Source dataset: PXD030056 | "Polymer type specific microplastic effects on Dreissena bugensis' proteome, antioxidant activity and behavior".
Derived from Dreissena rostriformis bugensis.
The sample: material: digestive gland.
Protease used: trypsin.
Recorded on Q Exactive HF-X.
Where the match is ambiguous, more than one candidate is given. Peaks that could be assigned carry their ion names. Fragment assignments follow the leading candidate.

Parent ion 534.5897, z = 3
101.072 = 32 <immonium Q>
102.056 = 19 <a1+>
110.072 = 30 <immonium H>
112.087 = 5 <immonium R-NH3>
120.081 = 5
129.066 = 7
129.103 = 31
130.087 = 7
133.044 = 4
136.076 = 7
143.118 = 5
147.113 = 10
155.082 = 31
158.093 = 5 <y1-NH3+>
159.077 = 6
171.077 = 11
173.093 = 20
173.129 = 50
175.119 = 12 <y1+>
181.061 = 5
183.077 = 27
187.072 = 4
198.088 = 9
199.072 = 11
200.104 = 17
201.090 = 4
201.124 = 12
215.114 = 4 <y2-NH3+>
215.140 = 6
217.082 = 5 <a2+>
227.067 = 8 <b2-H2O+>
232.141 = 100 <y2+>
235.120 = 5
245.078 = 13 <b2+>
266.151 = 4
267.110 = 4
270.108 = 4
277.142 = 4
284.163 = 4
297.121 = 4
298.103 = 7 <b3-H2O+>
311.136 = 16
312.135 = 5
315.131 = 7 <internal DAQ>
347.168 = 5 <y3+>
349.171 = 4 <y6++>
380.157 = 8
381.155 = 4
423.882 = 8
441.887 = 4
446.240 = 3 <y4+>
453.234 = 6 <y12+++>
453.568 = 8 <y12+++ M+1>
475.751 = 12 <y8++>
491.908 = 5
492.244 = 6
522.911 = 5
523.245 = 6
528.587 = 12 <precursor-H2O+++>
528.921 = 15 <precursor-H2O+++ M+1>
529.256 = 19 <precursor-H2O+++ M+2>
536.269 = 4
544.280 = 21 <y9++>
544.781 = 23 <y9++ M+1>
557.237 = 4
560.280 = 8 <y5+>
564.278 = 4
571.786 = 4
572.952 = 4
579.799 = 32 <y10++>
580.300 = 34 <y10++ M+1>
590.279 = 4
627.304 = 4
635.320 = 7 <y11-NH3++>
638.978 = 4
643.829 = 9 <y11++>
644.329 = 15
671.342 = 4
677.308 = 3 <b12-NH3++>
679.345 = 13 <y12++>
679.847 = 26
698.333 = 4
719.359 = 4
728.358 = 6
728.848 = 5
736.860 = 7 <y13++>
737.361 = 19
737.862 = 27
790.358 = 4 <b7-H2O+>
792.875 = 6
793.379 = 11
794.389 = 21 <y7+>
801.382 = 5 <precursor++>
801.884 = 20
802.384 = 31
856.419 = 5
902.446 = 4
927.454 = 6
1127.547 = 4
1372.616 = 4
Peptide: EDAQAHRPHNVDGR
Probability: 0.99
Monoisotopic mass: 1600.7455 Da
Intensity explained: 46%
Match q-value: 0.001
Observed mass: 1600.747 Da
Order taken from the database: none